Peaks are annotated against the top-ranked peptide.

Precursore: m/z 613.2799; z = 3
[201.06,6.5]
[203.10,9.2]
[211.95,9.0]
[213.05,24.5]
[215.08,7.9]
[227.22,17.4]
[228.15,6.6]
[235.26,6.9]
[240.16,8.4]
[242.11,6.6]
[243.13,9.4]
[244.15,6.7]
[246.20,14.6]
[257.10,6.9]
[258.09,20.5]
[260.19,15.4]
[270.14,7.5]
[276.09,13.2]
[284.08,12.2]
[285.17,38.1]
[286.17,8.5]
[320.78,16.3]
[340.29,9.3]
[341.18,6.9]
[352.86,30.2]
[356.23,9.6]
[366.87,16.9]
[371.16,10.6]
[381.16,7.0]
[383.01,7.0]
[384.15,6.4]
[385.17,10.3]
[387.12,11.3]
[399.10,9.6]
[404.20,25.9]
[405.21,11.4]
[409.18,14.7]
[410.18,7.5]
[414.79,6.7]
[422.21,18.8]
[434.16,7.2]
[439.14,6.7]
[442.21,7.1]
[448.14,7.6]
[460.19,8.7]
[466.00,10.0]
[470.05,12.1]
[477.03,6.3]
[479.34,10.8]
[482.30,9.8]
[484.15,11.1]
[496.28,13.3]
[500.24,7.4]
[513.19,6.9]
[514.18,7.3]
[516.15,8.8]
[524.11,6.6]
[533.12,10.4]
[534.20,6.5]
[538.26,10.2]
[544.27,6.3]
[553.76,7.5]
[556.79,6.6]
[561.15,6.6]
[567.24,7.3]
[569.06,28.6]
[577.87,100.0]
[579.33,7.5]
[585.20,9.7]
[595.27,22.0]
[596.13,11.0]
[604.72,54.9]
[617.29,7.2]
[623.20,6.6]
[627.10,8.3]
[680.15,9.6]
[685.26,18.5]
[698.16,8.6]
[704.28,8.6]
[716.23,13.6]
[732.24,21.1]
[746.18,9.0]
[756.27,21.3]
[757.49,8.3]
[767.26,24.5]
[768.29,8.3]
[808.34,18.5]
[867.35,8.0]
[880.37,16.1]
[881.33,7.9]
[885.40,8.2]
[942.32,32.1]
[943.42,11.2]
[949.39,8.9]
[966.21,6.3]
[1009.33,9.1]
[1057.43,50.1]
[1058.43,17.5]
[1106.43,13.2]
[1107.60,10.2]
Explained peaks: 257.10 a2+, 276.09 y2+, 285.17 b2+ or b4++, 366.87 b5++, 387.12 y3-H2O+ or b9+++, 404.20 b3-H2O+, 422.21 b3+, 533.12 y4+, 553.76 y9++, 569.06 b4+, 680.15 y5+, 732.24 b5+, 767.26 y6+, 768.29 y6+ iso1, 880.37 y7+, 881.33 y7+ iso1, 1009.33 y8+, 1106.43 y9+, 1107.60 y9+ iso1
Ranked matches:
  HFHM[Oxidation]YPELSFQEEK 99%
Mods: oxidation on M4
Chemical formula: C84H116N20O25S
Calculated monoisotopic mass: 1836.8141 Da
Bond coverage: 9 of 13
Protein match: Putative amidohydrolase YhaA (yhaA, O07598)
Position in protein: 27-40
Observed mass: 1836.818 Da
Residues the ladder does not order: H1-H3, Q11-E12, E13-K14

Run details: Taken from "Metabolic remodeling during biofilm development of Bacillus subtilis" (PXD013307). Organism(s): Bacillus subtilis subsp. subtilis NCIB 3610 = ATCC 6051 = DSM 10. Experimental condition: strain: NCIB 3610; material: pellicle biofilm cells; time: 32 h. Enzyme: trypsin. Method used for fragmentation: HCD. Fragment masses are of low resolution, good to about 0.5 m/z.